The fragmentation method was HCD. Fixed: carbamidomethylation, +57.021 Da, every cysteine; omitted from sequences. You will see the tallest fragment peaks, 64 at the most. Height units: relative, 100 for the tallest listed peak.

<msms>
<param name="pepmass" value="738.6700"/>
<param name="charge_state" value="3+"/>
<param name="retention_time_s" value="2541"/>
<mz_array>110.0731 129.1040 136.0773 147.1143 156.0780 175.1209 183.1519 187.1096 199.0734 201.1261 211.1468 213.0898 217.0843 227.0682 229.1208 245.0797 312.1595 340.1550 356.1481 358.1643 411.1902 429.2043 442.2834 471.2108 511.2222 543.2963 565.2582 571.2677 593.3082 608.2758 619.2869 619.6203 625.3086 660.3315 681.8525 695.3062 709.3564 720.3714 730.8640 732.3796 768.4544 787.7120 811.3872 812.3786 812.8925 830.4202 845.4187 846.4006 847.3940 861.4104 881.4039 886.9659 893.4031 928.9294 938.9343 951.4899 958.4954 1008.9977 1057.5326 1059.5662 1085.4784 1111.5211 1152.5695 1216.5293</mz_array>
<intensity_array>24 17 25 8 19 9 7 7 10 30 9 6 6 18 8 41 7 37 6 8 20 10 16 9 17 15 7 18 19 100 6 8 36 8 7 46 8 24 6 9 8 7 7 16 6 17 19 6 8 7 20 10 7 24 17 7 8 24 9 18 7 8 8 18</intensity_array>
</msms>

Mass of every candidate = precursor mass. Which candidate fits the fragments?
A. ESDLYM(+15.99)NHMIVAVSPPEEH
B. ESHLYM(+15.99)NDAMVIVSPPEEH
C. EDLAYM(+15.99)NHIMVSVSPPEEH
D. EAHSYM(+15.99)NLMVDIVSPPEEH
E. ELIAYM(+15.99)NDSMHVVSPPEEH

C, peptide EDLAYM(+15.99)NHIMVSVSPPEEH.

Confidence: confident, 98%
Matched peaks: H immonium 110.07, Y immonium 136.08, y1+ 156.08, internal VS 187.11, internal DL-CO 201.13, a2+ 217.08, b2-H2O+ 227.07, internal DL 229.12, b2+ 245.08, b3-H2O+ 340.16, internal PEE 356.15, b3+ 358.16, b4-H2O+ 411.19, b4+ 429.20, y4+ 511.22, y5+ 608.28, y16+++ 619.62, y6+ 695.31, y15-CH4SO++ 861.41, y8+ 881.40, y15++ 893.40, y16++ 928.93, b9-H2O+ 1085.48, y10+ 1111.52, b10-H2O+ 1216.53